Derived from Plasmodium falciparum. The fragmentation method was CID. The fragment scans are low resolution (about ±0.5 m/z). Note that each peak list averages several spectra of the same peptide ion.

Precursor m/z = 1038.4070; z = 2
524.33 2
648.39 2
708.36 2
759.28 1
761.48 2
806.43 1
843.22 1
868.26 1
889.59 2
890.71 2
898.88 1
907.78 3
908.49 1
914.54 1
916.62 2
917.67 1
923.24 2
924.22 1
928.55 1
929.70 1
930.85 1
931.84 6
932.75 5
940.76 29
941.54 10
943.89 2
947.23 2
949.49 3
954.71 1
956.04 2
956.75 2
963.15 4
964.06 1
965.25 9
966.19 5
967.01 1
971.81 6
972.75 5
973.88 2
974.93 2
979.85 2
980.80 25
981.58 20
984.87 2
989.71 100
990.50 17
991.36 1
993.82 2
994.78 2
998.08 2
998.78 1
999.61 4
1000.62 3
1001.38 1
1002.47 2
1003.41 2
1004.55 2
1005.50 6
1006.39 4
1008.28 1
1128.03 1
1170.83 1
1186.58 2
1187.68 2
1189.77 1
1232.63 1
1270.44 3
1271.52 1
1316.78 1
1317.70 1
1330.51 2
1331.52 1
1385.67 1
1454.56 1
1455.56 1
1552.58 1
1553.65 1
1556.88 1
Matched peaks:
y6 648.39
b7-H3PO4 708.36
b17++ 965.25
p-H3PO4++ 989.71
y11 1270.44
y11 isotope 1271.52
b12-H3PO4 1330.51
b12-H3PO4 isotope 1331.52
Top candidate: THDAVS(+79.97)DNNNS(+79.97)INSSVNK
Confidence in the match: 0.80
Lower-ranked matches: T(+79.97)HDAVSDNNNS(+79.97)INSSVNK (0.10)